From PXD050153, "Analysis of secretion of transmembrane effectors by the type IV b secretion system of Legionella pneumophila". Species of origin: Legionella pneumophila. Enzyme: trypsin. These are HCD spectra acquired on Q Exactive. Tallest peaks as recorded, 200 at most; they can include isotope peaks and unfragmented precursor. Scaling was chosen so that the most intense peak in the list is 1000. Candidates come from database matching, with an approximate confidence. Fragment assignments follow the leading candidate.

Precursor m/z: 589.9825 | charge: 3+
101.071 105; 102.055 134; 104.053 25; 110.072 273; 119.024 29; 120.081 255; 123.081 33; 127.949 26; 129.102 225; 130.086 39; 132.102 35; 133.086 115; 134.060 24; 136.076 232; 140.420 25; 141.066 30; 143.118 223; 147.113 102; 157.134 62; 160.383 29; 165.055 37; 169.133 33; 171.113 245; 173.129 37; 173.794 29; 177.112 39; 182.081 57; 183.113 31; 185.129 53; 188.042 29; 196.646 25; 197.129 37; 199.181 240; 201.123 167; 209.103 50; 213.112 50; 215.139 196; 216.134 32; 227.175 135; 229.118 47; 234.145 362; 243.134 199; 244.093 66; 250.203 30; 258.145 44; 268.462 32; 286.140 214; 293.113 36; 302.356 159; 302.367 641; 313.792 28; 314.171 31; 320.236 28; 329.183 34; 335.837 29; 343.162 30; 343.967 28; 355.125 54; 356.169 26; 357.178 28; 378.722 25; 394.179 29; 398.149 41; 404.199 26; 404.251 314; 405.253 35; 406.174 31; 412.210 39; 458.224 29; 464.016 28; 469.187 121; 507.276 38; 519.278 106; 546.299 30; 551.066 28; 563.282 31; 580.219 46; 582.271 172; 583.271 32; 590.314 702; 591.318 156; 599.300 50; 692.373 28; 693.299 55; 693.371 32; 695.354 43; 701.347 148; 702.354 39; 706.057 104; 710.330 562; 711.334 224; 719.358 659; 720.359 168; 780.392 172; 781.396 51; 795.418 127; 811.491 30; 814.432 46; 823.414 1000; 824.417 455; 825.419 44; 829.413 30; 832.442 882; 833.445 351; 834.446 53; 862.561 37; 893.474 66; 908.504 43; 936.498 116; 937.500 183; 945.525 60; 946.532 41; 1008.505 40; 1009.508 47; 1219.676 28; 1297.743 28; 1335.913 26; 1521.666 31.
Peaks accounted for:
147.113 → y1
234.145 → y2
404.251 → y4
519.278 → y5
719.358 → y7
832.442 → y8
945.525 → y9
546.299 → y15+++
398.149 → b3
469.187 → b4
582.271 → b5
710.330 → b6
823.414 → b7
412.210 → b7++
936.498 → b8
129.102 → y1-H2O
130.086 → y1-NH3
216.134 → y2-H2O
701.347 → y7-H2O
814.432 → y8-H2O
693.299 → b6-NH3
795.418 → a7
908.504 → a8
143.118 → GL-CO internal
157.134 → AL-CO internal
171.113 → GL internal
173.129 → LS-CO internal
183.113 → LS-H2O internal
185.129 → AL internal
199.181 → LI-CO internal
201.123 → LS internal
209.103 → HA internal
215.139 → IE-CO internal
227.175 → LI internal
243.134 → IE internal
244.093 → ADG internal
258.145 → GLS internal
286.140 → DGL internal
314.171 → IEA internal
357.178 → ADGL internal
101.071 → immonium Q
102.055 → immonium E
104.053 → immonium M
110.072 → immonium H
405.253 → y4 isotope
583.271 → b5 isotope
702.354 → y7-H2O isotope
711.334 → b6 isotope
720.359 → y7 isotope
824.417 → b7 isotope
825.419 → b7 2nd isotope
833.445 → y8 isotope
834.446 → y8 2nd isotope
946.532 → y9 isotope
Leading candidate: MEHALQLIIEADGLSK (very high, 99%)
Monoisotopic mass: 1766.9237 Da; Precursor error: +1.1 ppm; Matched intensity: 67%; Bond coverage: 12 of 15